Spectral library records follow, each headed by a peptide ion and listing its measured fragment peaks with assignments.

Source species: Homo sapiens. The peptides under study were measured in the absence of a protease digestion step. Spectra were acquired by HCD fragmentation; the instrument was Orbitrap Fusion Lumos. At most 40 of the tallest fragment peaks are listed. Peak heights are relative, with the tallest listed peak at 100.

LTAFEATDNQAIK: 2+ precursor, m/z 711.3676
{120.081, 18%} "F immonium"
{129.102, 17%} "y1-H2O"
{130.086, 4%} "y1-NH3"
{136.076, 11%}
{142.122, 7%}
{147.113, 9%} "y1"
{152.107, 5%}
{173.092, 7%} "internal TA"
{178.253, 38%}
{178.263, 31%}
{187.144, 25%} "a2"
{191.118, 18%} "internal AF-CO"
{197.128, 47%} "b2-H2O"
{215.139, 27%} "b2"
{219.113, 13%} "internal AF"
{249.123, 7%} "internal FE-CO"
{260.196, 6%} "y2"
{268.165, 60%} "b3-H2O"
{277.118, 14%} "internal FE"
{286.175, 7%} "b3"
{320.159, 7%} "internal TAF"
{331.234, 7%} "y3"
{348.155, 14%} "internal AFE"
{405.248, 13%} "a4"
{433.244, 4%} "b4"
{449.203, 7%} "internal TAFE"
{459.291, 5%} "y4"
{530.219, 7%}
{544.271, 4%} "b5-H2O"
{573.335, 16%} "y5"
{688.364, 17%} "y6"
{789.409, 52%} "y7"
{842.433, 7%} "y8-H2O"
{860.446, 100%} "y8"
{971.479, 15%} "y9-H2O"
{989.489, 82%} "y9"
{1136.557, 57%} "y10"
{1190.571, 4%} "y11-NH3"
{1207.595, 53%} "y11"
{1308.641, 10%} "y12"
Estimated confidence: 99%

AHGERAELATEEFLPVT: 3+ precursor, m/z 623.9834
{120.065, 5%} "y1"
{120.081, 20%} "F immonium"
{129.102, 6%}
{136.075, 3%}
{169.133, 26%} "internal PV-CO"
{178.252, 12%}
{178.261, 36%}
{197.128, 27%} "internal PV"
{209.103, 7%} "b2"
{219.133, 4%} "y2"
{298.175, 8%} "y3-H2O"
{316.186, 39%} "y3"
{360.139, 3%} "internal TEE"
{438.262, 5%}
{456.273, 32%}
{468.238, 5%} "b9++"
{509.756, 3%} "b10-H2O++"
{518.761, 7%} "b10++"
{574.277, 8%} "b11-H2O++"
{583.283, 22%} "b11++"
{605.326, 9%}
{618.297, 4%}
{630.286, 5%}
{633.806, 9%}
{638.798, 7%} "b12-H2O++"
{647.804, 100%} "b12++"
{707.341, 12%}
{712.332, 5%} "b13-H2O++"
{721.338, 41%} "b13++"
{760.899, 3%}
{777.880, 13%} "b14++"
{804.887, 5%}
{827.411, 3%}
{864.431, 5%} "b8"
{935.468, 9%} "b9"
{1036.515, 4%} "b10"
{1086.506, 4%}
{1165.561, 4%} "b11"
{1294.601, 18%} "b12"
{1441.672, 8%} "b13"
Estimated confidence: 99%

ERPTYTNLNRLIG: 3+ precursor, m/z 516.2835
{129.102, 27%}
{133.086, 14%}
{136.076, 49%} "Y immonium"
{175.071, 21%}
{178.259, 69%}
{189.123, 16%} "y2"
{215.139, 13%}
{229.154, 57%}
{286.151, 12%} "b2"
{310.163, 15%}
{374.684, 12%} "b6++"
{410.212, 14%}
{427.763, 21%}
{466.240, 19%} "b4-H2O"
{477.297, 25%}
{484.251, 38%} "b4"
{499.274, 27%}
{533.839, 17%}
{534.341, 18%}
{572.351, 98%} "y5"
{605.801, 13%}
{614.807, 41%} "b10-NH3++"
{615.371, 20%}
{619.320, 15%} "a5"
{623.320, 100%} "b10++"
{629.302, 14%} "b5-H2O"
{647.314, 70%} "b5"
{665.865, 30%}
{671.350, 38%} "b11-NH3++"
{672.399, 14%}
{679.861, 90%} "b11++"
{685.436, 52%} "y6"
{726.425, 37%}
{730.352, 18%} "b6-H2O"
{748.362, 23%} "b6"
{782.452, 14%} "y7-NH3"
{799.478, 60%} "y7"
{854.520, 20%}
{862.404, 59%} "b7"
{953.589, 14%}
Estimated confidence: 99%

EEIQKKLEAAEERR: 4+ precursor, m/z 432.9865
{129.102, 24%}
{166.113, 11%} "y2++"
{175.119, 10%} "y1"
{178.253, 25%}
{178.263, 25%}
{195.076, 9%}
{208.953, 10%}
{210.950, 13%}
{213.087, 8%}
{215.139, 9%}
{230.635, 37%} "y3++"
{231.097, 11%} "a2"
{240.134, 9%}
{241.082, 10%} "b2-H2O"
{242.150, 6%} "internal IQ"
{259.092, 6%} "b2"
{339.145, 6%}
{366.193, 25%} "y6++"
{367.871, 7%} "y9+++"
{368.464, 6%} "y12++++"
{410.569, 16%} "y10+++"
{412.254, 6%}
{421.709, 7%} "y7-H2O++"
{423.981, 6%}
{424.229, 10%}
{424.480, 6%}
{428.483, 100%} "p-H2O++++"
{428.734, 92%} "p-NH3++++"
{430.714, 44%} "y7++"
{441.578, 7%}
{447.252, 31%}
{447.582, 62%}
{453.256, 8%} "y11+++"
{487.256, 55%} "y8++"
{490.950, 23%} "y12+++"
{527.961, 9%}
{533.964, 7%} "y13+++"
{551.304, 34%} "y9++"
{615.351, 25%} "y10++"
{679.380, 8%} "y11++"
Estimated confidence: 99%